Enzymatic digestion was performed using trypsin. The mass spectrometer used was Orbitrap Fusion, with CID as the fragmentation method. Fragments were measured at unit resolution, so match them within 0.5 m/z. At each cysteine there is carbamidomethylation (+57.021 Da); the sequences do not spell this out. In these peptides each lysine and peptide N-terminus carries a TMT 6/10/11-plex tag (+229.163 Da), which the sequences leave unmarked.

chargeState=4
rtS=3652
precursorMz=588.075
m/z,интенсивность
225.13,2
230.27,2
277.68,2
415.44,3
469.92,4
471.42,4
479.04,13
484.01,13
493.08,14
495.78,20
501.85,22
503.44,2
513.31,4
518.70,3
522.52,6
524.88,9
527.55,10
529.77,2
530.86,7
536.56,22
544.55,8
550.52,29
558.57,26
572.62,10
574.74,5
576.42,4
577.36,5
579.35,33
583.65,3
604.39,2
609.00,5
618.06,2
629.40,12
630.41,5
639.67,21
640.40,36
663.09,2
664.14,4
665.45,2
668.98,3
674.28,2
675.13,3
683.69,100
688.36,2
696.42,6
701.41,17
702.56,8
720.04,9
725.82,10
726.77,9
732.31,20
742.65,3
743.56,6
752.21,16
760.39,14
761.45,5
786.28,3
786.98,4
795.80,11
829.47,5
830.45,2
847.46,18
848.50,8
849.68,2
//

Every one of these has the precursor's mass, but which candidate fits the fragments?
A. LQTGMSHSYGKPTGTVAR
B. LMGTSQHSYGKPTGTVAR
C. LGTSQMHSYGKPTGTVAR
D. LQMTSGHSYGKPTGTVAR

A fits best.

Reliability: 99%
Assignments:
b2	471.42
b7++	493.08
y12+++	501.85
y5	503.44
b8++	536.56
y9++	558.57
y6	604.39
b4	629.40
b4 iso1	630.41
y11++	683.69
y7	701.41
y7 iso1	702.56
b17+++	725.82
y12++	752.21
b5	760.39
b5 iso1	761.45
y13++	795.80
b6-H2O	829.47
b6	847.46
b6 iso1	848.50